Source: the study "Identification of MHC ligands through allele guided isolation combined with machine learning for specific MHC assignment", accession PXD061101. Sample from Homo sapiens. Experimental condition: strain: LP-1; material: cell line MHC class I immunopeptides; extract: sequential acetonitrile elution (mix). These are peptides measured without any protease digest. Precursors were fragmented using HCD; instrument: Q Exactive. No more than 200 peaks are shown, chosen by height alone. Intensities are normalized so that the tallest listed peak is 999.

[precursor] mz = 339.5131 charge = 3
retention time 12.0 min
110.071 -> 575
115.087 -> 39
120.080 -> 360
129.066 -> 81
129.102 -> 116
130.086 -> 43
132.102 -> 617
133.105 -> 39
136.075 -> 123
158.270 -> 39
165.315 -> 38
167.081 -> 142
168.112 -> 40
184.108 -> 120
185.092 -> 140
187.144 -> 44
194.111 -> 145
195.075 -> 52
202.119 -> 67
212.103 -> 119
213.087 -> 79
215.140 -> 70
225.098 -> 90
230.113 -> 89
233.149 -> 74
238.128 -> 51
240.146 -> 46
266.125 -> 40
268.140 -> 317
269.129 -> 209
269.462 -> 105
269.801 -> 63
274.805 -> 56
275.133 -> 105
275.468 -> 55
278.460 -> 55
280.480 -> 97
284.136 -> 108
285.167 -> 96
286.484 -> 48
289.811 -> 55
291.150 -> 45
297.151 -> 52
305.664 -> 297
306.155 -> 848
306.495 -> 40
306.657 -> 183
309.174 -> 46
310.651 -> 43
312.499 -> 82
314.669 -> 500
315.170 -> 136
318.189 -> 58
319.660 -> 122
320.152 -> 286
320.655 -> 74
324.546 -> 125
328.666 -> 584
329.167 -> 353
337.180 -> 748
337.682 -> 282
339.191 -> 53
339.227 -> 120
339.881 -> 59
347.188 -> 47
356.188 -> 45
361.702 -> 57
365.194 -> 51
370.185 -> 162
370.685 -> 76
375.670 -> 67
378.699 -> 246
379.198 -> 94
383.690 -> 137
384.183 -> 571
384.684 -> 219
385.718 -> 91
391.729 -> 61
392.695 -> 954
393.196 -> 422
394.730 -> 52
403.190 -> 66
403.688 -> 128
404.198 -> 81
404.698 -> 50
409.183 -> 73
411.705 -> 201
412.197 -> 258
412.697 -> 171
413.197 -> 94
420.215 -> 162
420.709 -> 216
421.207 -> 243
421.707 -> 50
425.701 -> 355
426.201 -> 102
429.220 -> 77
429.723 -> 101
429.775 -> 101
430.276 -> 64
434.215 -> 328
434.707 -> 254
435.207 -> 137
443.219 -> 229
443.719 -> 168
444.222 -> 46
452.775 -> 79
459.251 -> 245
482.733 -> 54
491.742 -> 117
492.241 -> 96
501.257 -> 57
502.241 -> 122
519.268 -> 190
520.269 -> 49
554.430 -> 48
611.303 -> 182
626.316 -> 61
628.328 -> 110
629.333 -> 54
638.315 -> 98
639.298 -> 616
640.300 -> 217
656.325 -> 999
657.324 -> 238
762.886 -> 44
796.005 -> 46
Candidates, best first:
  QRFSHQTL - 98%
Modified residues: none
Elemental formula: C44H69N15O13
Precursor error: -2.4 ppm
Explained intensity: 49%
Backbone bonds with an ion: 5 of 7
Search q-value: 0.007
Protein match: Mediator of RNA polymerase II transcription subunit 12 (MED12, Q93074)
Observed mass: 1015.517 Da
Order not shown by the fragments: Q1-R2, F3-S4
Marked peaks: y1 at 132.102; y2 at 233.149; b2 at 285.167; b4 at 519.268; b5 at 656.325; b5^2+ at 328.666; b6^2+ at 392.695; b7^2+ at 443.219; y2-H2O at 215.140; b2-NH3 at 268.140; b4-H2O at 501.257; b4-NH3 at 502.241; b5-H2O at 638.315; b5-NH3 at 639.298; b5-H2O^2+ at 319.660; b5-NH3^2+ at 320.152; b6-H2O^2+ at 383.690; b6-NH3^2+ at 384.183; b7-H2O^2+ at 434.215; b7-NH3^2+ at 434.707; a5 at 628.328; QT-CO internal at 202.119; QT-H2O internal at 212.103; SH internal at 225.098; QT internal at 230.113; HQ-CO internal at 238.128; HQ internal at 266.125; imm(H) at 110.071; imm(F) at 120.080; y1 isotope at 133.105; b5-NH3^2+ isotope at 320.655; b5^2+ isotope at 329.167; b6-NH3^2+ isotope at 384.684; b6^2+ isotope at 393.196; b7-NH3^2+ isotope at 435.207; b7^2+ isotope at 443.719; b7^2+ 2nd isotope at 444.222; b4 isotope at 520.269; a5 isotope at 629.333; b5-NH3 isotope at 640.300; b5 isotope at 657.324